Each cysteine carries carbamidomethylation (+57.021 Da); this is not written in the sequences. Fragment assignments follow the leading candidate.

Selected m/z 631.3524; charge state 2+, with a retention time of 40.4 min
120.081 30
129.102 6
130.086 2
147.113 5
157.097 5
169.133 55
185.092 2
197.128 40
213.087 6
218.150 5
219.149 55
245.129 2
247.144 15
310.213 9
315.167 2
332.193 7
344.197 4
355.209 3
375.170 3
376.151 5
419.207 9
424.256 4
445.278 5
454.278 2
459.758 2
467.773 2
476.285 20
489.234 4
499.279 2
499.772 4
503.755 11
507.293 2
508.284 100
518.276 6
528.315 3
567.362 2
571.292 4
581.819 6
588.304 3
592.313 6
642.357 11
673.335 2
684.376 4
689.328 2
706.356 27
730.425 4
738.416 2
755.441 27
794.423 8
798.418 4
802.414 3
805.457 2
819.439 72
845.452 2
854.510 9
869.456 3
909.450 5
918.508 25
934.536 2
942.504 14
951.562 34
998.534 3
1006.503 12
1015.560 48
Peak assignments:
  120.081 immonium F
  129.102 y1-H2O
  130.086 y1-NH3
  147.113 y1
  169.133 int PV-CO
  197.128 int PV
  218.150 y2
  219.149 a2
  245.129 int FP
  247.144 b2
  310.213 int PVL
  315.167 y3-NH3
  332.193 y3
  344.197 b3
  375.170 int LNM(ox)
  424.256 int PVLN
  445.278 y4
  459.758 y8(2+)
  476.285 y9-CH4SO(2+)
  499.772 y9-NH3(2+)
  508.284 y9(2+)
  528.315 y5-CH4SO
  571.292 int PVLNM(ox)
  581.819 y10(2+)
  592.313 y5
  642.357 y6-CH4SO
  684.376 int PVLNM(ox)L
  689.328 y6-NH3
  706.356 y6
  755.441 y7-CH4SO
  802.414 y7-NH3
  819.439 y7
  854.510 y8-CH4SO
  918.508 y8
  951.562 y9-CH4SO
  998.534 y9-NH3
  1015.560 y9
Hits:
* VFPVLNM(ox)LNAK 99%
Mods: oxidation on M7; Precursor error: +0.2 ppm; Explained intensity: 84%; Bonds covered: 10 of 10
Likely interfering peptide: GVVPDYLVPM(ox)R [z=2] - b2 157.097, y3 419.207, y4 518.276, y6 794.423, y7 909.450, y8 1006.503

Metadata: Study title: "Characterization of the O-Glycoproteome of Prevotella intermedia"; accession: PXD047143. The sample analysed here came from Prevotella intermedia ATCC 25611 = DSM 20706. Sample details: strain: ATCC 25611. The proteins were cleaved with trypsin. Acquisition instrument: Orbitrap Fusion Lumos.